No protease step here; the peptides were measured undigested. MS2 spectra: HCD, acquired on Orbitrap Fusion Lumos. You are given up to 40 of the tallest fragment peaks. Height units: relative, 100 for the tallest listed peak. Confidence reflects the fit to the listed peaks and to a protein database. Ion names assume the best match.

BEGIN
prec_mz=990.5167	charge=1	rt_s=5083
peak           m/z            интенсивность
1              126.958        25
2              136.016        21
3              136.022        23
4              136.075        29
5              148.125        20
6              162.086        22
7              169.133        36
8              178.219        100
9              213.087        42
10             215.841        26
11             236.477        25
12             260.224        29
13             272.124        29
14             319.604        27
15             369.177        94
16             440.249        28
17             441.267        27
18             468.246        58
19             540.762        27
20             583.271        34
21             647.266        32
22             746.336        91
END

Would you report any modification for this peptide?
Nope.

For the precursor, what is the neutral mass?
Neutral mass: 989.509 Da; formula: (m/z − 1.00728) × 1.

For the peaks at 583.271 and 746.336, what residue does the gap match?
The residue mass of tyrosine (Y) is 163.063, which matches the gap of 163.065.

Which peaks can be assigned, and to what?
213.087  b2 +DP
369.177  b4 +VG
468.246  b5 +V
583.271  b6 +D
746.336  b7 +Y
440.249  a5
272.124  int. GVD
136.075  imm(Y)

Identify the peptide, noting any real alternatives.
  DPVGVDYIL (firm)